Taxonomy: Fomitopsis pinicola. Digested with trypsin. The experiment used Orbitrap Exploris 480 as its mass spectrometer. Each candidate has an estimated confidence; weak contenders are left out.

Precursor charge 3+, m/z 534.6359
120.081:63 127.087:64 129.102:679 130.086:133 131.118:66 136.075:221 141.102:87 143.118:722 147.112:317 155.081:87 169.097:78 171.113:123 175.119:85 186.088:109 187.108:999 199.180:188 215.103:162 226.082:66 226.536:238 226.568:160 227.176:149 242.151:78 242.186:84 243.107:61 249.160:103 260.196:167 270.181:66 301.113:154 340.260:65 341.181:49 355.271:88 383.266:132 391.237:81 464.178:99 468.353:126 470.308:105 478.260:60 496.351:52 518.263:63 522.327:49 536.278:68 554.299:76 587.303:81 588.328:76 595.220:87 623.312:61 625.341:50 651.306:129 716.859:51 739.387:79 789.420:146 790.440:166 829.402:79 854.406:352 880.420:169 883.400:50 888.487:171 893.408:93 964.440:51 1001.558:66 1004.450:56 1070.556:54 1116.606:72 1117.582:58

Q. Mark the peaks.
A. 129.10 (y1-H2O), 130.09 (y1-NH3), 147.11 (y1), 242.19 (b2), 260.20 (y2), 355.27 (b3), 468.35 (b4), 518.26 (y4-H2O), 536.28 (y4), 587.30 (y5-CH4SO), 651.31 (y5), 829.40 (y7-CH4SO), 893.41 (y7), 1004.45 (y8-NH3)

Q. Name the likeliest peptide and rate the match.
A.
1. IKLLIQNQDEM[Oxidation]IK: near certain

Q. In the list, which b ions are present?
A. b2, b3 and b4.